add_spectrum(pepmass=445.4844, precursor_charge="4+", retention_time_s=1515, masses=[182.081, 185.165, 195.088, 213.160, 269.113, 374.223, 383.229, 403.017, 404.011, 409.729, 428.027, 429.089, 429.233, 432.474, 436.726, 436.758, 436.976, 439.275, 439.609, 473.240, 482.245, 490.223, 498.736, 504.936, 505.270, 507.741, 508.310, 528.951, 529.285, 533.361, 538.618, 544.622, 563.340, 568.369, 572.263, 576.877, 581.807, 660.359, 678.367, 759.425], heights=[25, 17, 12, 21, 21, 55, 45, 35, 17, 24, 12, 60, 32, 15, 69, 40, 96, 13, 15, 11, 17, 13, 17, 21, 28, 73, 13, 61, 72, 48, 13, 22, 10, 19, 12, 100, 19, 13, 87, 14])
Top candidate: GHGRFQTTEEKLKTF
Probability: 0.90
Mods: none
Calculated mass: 1777.9111 Da
Precursor mass error: -1.5 ppm
Matched intensity: 32%
Bond coverage: 6 of 14
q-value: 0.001
Residues whose order the peaks leave open: G1-H2, G3-E9, L12-K13
Fragment assignments:
507.741  b9²⁺
529.285  y13³⁺ isotope
528.951  y13³⁺
374.223  y6-H2O²⁺
383.229  y6²⁺
505.270  b13³⁺ isotope
504.936  b13³⁺
498.736  b9-H2O²⁺
508.310  y4
538.618  b14³⁺
195.088  b2
572.263  b10²⁺

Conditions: Origin (species): Chlamydomonas reinhardtii. Sample conditions: run type: fraction series; strain: UTEX 90; material: whole-cell native extract; treatment: DSSO crosslinking (0.5 mM, 1 hour); extract: size exclusion chromatography fraction of native extract; fraction: SEC fraction 14. The enzyme used for digestion was chymotrypsin. The mass spectrometer used was Orbitrap Fusion Lumos, with CID as the fragmentation method.